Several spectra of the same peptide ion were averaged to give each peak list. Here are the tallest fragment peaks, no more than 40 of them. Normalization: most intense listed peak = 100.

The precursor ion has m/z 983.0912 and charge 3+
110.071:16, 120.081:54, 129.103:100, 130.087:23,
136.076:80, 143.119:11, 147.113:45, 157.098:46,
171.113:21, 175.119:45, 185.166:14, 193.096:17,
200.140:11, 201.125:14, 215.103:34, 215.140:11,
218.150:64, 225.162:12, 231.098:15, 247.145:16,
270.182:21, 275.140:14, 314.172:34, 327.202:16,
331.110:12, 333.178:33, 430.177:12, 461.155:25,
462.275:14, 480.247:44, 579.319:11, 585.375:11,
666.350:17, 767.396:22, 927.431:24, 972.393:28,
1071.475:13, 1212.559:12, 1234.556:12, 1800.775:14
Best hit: GVLGYTEDDVVS[Phospho]TDFNGEVCTSVFDAK, very low, 35% / GVLGYT[Phospho]EDDVVSTDFNGEVCTSVFDAK, very low, 20% / GVLGYTEDDVVST[Phospho]DFNGEVCTSVFDAK, very low, 20% / GVLGY[Phospho]TEDDVVSTDFNGEVCTSVFDAK, very low, 15%
Organism: Escherichia coli
Labelled peaks for the leading candidate: 120.08 [imm(F)], 129.10 [a2], 130.09 [y1-NH3], 136.08 [imm(Y)], 143.12 [int LG-CO], 147.11 [y1], 157.10 [b2], 171.11 [int LG], 200.14 [y2-H2O], 201.13 [y2-NH3], 215.10 [int DV], 218.15 [y2], 231.10 [int TE], 247.15 [int VF], 270.18 [b3], 314.17 [int DVV], 327.20 [b4], 333.18 [y3], 461.16 [int TEDD], 480.25 [y4], 579.32 [y5], 666.35 [y6], 767.40 [y7]

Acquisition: The origin of the sample is Escherichia coli. Fragmentation | HCD.